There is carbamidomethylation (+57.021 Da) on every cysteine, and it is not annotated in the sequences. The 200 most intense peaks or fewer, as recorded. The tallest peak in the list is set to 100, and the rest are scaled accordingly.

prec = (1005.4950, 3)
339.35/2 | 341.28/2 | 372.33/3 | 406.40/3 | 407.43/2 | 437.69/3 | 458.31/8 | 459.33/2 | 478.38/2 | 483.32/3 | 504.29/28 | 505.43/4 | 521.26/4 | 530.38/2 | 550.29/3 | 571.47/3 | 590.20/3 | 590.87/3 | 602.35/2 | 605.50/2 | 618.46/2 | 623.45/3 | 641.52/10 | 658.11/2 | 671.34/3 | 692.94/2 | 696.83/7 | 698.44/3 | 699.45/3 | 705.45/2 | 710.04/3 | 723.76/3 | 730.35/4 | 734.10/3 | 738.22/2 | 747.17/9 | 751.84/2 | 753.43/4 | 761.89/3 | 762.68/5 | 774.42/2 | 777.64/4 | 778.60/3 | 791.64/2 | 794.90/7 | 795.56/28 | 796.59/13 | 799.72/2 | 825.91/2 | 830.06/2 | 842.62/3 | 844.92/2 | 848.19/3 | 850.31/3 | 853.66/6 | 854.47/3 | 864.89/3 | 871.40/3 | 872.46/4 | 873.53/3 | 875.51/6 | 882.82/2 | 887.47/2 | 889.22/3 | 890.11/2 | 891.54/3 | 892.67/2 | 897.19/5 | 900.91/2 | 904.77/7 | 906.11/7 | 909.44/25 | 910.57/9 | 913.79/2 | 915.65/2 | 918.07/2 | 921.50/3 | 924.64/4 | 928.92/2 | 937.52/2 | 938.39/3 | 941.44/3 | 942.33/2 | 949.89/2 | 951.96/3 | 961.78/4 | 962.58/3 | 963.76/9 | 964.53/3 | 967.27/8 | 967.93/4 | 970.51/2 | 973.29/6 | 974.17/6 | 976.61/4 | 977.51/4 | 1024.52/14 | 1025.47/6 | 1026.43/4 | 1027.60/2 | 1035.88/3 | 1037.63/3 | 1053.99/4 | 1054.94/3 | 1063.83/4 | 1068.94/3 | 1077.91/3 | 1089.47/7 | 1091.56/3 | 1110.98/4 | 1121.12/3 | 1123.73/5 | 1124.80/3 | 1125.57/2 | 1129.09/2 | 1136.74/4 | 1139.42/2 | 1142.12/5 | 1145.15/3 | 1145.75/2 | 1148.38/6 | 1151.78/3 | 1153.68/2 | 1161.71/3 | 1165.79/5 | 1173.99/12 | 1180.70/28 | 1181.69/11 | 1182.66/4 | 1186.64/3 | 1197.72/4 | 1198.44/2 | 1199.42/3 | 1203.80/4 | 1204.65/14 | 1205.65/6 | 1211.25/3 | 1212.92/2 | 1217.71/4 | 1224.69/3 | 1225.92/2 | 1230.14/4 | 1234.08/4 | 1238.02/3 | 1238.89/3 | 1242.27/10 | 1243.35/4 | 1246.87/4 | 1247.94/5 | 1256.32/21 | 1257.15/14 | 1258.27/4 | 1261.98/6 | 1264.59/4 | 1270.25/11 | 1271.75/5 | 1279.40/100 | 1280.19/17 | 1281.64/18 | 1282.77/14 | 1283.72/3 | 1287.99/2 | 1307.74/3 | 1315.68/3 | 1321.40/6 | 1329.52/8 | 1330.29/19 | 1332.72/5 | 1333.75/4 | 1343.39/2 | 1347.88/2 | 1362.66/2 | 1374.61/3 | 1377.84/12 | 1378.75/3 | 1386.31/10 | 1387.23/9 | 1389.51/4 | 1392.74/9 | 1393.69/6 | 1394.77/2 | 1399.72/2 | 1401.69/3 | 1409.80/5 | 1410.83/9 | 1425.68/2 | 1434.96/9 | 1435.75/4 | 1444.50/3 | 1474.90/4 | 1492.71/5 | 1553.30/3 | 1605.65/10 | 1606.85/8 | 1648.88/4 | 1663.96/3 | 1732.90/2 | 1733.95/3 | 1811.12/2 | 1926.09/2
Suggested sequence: DKLTPNGYSLDQCIQTGVDNPGHPFIK (confidence 0.99)
PTMs: only the fixed ones | Chemical formula: C132H204N36O43S | Mass error: +0.9 ppm | Share of listed intensity explained: 44% | Bond coverage: 17 of 26 | Protein: Creatine kinase S-type, mitochondrial (CKMT2, P11009) | Location: 78-104 | Protein's organism: Gallus gallus | Residues the ladder does not order: L3-T4, P5-N6, G7-S9, G17-V18, P21-H23, P24-I26
Peak labels:
504.29 → y4+
795.56 → y7+ +PGH
909.44 → y8+ +N
1024.52 → y9+ +D
1180.70 → y11+ +GV
1281.64 → y12+ +T
1409.80 → y13+ +Q
963.76 → y17++
1173.99 → y21++
1279.40 → y23++ +PN
1386.31 → y25++ +LT
967.27 → y26+++ +K
458.31 → b4+
976.61 → b9+
1089.47 → b10+ +L
1204.65 → b11+ +D
1332.72 → b12+ +Q
1492.71 → b13+ +C
747.17 → b13++
1605.65 → b14+ +I
1733.95 → b15+ +Q
1256.32 → b23++
1434.96 → b26++ +PFI
1392.74 → y13-NH3+
1270.25 → y23-H2O++
641.52 → y5+ or y12++
459.33 → b4+ isotope
505.43 → y4+ isotope
796.59 → y7+ isotope
910.57 → y8+ isotope
1025.47 → y9+ isotope
1181.69 → y11+ isotope
1205.65 → b11+ isotope
1282.77 → y12+ isotope
1333.75 → b12+ isotope
1393.69 → y13-NH3+ isotope

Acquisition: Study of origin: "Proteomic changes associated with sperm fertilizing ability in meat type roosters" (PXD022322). The sample derives from Gallus gallus. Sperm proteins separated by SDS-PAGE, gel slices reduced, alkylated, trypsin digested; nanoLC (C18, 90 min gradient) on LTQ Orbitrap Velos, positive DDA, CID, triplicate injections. Conditions of this sample: material: spermatozoa. The protein sample was treated with trypsin for digestion. The mass spectrometer was LTQ Orbitrap Velos. MS2 resolution: low (0.5 m/z tolerance).